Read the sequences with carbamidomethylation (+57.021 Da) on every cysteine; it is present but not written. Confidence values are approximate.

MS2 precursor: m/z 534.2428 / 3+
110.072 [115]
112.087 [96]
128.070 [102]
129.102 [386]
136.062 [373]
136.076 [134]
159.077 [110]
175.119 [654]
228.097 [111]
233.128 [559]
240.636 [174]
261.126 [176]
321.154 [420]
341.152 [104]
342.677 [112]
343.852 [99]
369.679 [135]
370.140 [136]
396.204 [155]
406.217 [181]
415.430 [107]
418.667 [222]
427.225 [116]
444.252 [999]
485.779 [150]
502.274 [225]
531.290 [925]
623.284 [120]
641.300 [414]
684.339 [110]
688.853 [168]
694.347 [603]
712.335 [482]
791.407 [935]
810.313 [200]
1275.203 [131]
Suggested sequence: RKGS(+79.97)DDAPYSPTAR (probable, 90%)
PTMs: phosphorylation on S4; Calculated mass: 1599.7042 Da; Error: +1.4 ppm; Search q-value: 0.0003; Protein match: Lysine-specific demethylase PHF2 (PHF2, O75151); Protein positions: 896-909; Organism: Homo sapiens; Neutral mass: 1599.707 Da; Stretches of unproven order: R1-D6, P11-A13
Marked peaks: 112.087: immonium R-NH3, 136.076: immonium Y, 175.119: y1, 321.154: b6-H3PO4++, 370.140: b6++, 396.204: y7++, 427.225: y4-NH3, 444.252: y4, 531.290: y5, 641.300: b6-H3PO4, 694.347: y6, 712.335: b7-H3PO4, 791.407: y7, 810.313: b7

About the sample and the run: This sample is of Homo sapiens origin. The sample: health: multiple myeloma; strain: AMO-1; extract: phosphopeptide enrichment (Fe3+-IMAC). Cleavage enzyme: trypsin. For these measurements the instrument was Q Exactive Plus and fragmentation was done by HCD.